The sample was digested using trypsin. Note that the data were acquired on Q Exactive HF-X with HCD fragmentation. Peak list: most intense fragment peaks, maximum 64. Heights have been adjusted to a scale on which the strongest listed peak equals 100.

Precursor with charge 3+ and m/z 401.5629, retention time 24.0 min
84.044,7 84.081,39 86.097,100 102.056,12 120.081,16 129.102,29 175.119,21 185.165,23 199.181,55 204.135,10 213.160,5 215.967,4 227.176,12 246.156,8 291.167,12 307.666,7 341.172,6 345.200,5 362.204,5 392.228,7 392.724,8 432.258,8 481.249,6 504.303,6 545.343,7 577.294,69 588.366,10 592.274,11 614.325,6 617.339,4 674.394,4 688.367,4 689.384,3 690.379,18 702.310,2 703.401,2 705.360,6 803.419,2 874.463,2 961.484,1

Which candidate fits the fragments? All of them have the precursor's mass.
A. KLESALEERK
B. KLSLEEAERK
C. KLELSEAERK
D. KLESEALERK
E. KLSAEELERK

E

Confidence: 99%
Interpreted peaks:
84.044 imm E-H2O
84.081 imm K-NH3
86.097 imm L/I
102.056 imm E
129.102 y1-H2O
432.258 y3
481.249 y8 2+
545.343 y4
674.394 y5
803.419 y6
874.463 y7
961.484 y8
Probably co-isolated: LLGSAASGK, charge 2, m/z 402.23; its peaks: y2 204.135, b2 227.176, y3 291.167, y4 362.204, y7 577.294, y8 690.379